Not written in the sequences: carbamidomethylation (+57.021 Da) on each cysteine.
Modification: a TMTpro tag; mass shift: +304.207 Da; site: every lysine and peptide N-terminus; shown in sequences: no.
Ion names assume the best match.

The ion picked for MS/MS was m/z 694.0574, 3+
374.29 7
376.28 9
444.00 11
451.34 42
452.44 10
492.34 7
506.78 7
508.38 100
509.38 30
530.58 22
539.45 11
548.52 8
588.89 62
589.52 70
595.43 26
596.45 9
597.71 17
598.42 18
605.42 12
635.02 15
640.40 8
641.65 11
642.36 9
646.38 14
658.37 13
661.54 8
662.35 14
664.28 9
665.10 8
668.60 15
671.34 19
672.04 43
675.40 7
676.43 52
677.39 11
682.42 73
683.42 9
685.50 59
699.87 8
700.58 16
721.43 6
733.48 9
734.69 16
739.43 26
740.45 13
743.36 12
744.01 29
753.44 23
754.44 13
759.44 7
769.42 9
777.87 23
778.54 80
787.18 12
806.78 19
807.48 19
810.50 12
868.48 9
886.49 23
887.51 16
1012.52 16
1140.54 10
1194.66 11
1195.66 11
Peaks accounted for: 451.34 is y1 +K | 508.38 is y2 +G | 595.43 is y3 +S | 682.42 is y4 +S | 739.43 is y5 +G | 886.49 is y6 +F | 444.00 is y6^2+ | 664.28 is y11^2+ | 376.28 is b1 +A | 640.40 is b3 +TY | 753.44 is b4 +I | 810.50 is b5 +G | 548.52 is b8^2+ +PST | 1194.66 is b9 +V | 671.34 is b10^2+ +F | 699.87 is b11^2+ +G | 743.36 is b12^2+ +S | 787.18 is b13^2+ +S | 868.48 is y6-H2O | 539.45 is b8-H2O^2+ | 588.89 is b9-H2O^2+ | 662.35 is b10-H2O^2+ | 452.44 is y1 13C | 509.38 is y2 13C | 596.45 is y3 13C | 683.42 is y4 13C | 740.45 is y5 13C | 754.44 is b4 13C | 887.51 is y6 13C
Sequence: ATYIGPSTVFGSSGK - 0.99
PTMs: only the fixed ones; Chemical formula: C82[13C]14H152N18[15N]4O28; Explained intensity: 48%; Bonds covered: 11 of 14

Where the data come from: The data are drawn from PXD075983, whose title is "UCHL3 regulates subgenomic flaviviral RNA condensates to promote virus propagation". Sample organism: Homo sapiens. Conditions of this sample: strain: HEK293; material: streptavidin pulldown of cell lysate; extract: biotinylated proteins (BASU proximity labelling, streptavidin enrichment); mixed conditions: ZIKV sfRNA-BoxB or control RNA motif, Zika virus or mock infection. The protein sample was treated with trypsin for digestion. Fragment spectra were generated by CID and measured on Q Exactive HF. Low-resolution MS/MS; allow 0.5 m/z on fragment masses.